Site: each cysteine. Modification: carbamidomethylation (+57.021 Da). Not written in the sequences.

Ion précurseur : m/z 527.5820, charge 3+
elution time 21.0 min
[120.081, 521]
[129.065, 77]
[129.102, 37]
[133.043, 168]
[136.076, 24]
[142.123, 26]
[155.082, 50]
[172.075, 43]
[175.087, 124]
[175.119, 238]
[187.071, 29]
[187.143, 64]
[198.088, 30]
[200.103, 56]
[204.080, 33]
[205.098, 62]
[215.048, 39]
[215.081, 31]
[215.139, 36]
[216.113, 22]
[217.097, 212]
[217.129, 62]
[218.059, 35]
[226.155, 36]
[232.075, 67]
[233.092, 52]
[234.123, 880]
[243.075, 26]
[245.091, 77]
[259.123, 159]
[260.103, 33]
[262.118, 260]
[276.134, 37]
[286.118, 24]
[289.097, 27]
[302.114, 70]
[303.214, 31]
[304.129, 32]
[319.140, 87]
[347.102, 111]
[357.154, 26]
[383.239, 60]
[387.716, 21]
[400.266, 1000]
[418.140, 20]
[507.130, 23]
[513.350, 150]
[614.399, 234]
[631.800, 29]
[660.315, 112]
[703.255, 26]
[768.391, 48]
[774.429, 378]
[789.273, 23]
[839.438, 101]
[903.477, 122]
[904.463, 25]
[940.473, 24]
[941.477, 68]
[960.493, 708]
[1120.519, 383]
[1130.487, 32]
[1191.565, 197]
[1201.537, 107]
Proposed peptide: NFGAACGECTIPKR - 0.99
Cleavages seen: 12 of 13 | Protein's organism: Sordaria macrospora | Observed mass: 1579.724 Da | Specificity: one end was not made by the enzyme | Residues the ladder does not order: N1-F2
Explained peaks: y3 = 400.266; a2 = 234.123; y8 = 960.493; imm F = 120.081; y9 = 1120.519; y6 = 774.429; b2 = 262.118; y1 = 175.119; y5 = 614.399; y10 = 1191.565; imm C(cam) = 133.043; y4 = 513.350; y7 = 903.477; y12^2 = 660.315; internal CGE = 347.102; b3 = 319.140; internal GA = 129.065; b2-NH3 = 245.091; b3-NH3 = 302.114; internal AC = 232.075; internal TI-CO = 187.143; internal FG = 205.098; y3-NH3 = 383.239; internal GAA = 200.103; internal FGA = 276.134; internal PK = 226.155; internal TI = 215.139; internal CG = 218.059; internal AC-CO = 204.080; y2 = 303.214; y11^2 = 631.800; internal GE = 187.071; internal ACG = 289.097; internal CGEC = 507.130; y6^2 = 387.716; internal ACGE = 418.140

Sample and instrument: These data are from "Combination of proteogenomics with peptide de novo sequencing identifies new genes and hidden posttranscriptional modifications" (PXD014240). The sample was sourced from Sordaria macrospora. The sample: strain: R19027 (wild type); genotype: wild type; genome: PRJNA391581; material: mycelium; time: 7 days; medium: BMM liquid medium; method: trypsin digestion, pH 8. Enzyme used for proteolysis: trypsin.